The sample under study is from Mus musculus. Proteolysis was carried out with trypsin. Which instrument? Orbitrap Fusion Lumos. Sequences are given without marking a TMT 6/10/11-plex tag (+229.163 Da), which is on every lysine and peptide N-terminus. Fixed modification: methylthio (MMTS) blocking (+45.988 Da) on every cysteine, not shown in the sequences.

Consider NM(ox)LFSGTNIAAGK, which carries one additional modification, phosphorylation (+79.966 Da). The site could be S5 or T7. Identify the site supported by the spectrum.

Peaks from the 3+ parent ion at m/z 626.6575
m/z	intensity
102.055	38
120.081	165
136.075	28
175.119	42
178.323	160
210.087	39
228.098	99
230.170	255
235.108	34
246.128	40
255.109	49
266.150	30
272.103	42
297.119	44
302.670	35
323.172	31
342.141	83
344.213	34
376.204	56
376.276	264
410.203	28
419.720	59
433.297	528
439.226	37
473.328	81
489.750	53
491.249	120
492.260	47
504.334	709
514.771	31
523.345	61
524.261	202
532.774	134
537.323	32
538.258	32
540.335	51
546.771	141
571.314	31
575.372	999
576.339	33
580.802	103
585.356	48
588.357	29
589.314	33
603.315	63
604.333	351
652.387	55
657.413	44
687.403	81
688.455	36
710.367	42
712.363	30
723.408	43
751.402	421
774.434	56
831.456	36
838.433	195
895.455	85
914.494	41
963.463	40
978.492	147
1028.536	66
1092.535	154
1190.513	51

The ion evidence from y7²⁺ at 492.260, b5 at 838.433 and b6 at 895.455 matches a modified T7 and not a modification on S5. NM(ox)LFSGT(ph)NIAAGK, modified at T7.

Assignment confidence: firm
Peak assignments: 376.276 y1, 433.297 y2, 504.334 y3, 575.372 y4, 688.455 y5, 492.260 y7²⁺, 344.213 b1, 491.249 b2, 604.333 b3, 751.402 b4, 838.433 b5, 895.455 b6, 1190.513 b8, 540.335 b3-CH4SO, 687.403 b4-CH4SO, 774.434 b5-CH4SO, 831.456 b6-CH4SO, 978.492 b7-H3PO4, 1092.535 b8-H3PO4, 576.339 a3, 723.408 a4, 235.108 int(FS), 120.081 imm F, 230.170 tag ion